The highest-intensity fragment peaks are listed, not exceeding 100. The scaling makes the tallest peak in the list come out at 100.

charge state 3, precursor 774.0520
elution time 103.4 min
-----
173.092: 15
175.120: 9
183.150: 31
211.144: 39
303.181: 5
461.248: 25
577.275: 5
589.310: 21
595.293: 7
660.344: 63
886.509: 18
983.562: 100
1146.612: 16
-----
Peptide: TAFGFAPTYSMYPLIAQGTGAR, probability 0.90
Modified residues: none; Matched intensity: 100%; Backbone bonds with an ion: 10 of 21; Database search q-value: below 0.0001; Residues whose order the peaks leave open: T1-A2, F3-A6, P7-M11, G18-T19, G20-A21
Labelled peaks:
983.562 → y_10
660.344 → y_7
211.144 → PL internal
183.150 → PL-CO internal
461.248 → y_5
589.310 → y_6
886.509 → y_9
1146.612 → y_11
173.092 → b_2
175.120 → y_1
595.293 → b_6
303.181 → y_3
577.275 → b_6-H2O

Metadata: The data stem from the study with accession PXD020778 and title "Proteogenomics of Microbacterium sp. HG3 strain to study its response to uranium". Sample origin: Microbacterium sp. The sample: strain: HG3. Cleavage enzyme: trypsin. The measurements were made on Q Exactive HF.